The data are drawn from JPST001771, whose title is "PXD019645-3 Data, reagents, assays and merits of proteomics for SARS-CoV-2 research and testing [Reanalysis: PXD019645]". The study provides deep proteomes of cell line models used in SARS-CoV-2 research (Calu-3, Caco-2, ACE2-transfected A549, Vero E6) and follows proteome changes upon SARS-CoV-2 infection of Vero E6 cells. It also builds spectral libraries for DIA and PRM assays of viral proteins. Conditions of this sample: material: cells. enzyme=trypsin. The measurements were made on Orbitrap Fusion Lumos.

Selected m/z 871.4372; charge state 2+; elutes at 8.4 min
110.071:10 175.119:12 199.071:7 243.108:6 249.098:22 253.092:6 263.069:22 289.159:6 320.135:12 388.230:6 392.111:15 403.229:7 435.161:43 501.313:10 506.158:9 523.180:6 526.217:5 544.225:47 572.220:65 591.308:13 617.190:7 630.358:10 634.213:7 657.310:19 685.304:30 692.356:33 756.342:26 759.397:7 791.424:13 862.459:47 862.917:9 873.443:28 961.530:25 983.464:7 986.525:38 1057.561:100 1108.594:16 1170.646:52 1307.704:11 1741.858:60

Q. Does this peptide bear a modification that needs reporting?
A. Yes. Modification entry: cyclisation to pyroglutamate on the N-terminus.

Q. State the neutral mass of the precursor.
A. From (m/z − 1.00728) × 2 we get 1740.860 Da.

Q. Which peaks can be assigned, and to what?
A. y1 = 175.12; y2 = 289.16; y3 = 388.23; y4 = 501.31; y5 = 630.36; y6 = 759.40; y7 = 873.44; y8 = 986.53; y9 = 1057.56; y10 = 1170.65; y11 = 1307.70; b2 = 249.10; b3 = 320.14; b4 = 435.16; b5 = 572.22; b6 = 685.30; b7 = 756.34; b9 = 983.46; a5 = 544.23; a6 = 657.31; precursor-17^2 = 862.92; precursor = 1741.86; int. DH = 253.09; imm H = 110.07

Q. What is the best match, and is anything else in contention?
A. (pyro)-QHADHLALNEEIVNR [almost certain, 99%]

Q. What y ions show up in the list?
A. y1, y2, y3, y4, y5, y6, y7, y8, y9, y10 and y11.

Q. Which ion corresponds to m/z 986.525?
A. m/z: 986.525 | Ion: y8 | Description: the last 8 residues (LNEEIVNR), charge 1+

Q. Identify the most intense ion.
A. mz=1057.561; ion=y9; description=the last 9 residues (ALNEEIVNR), charge 1+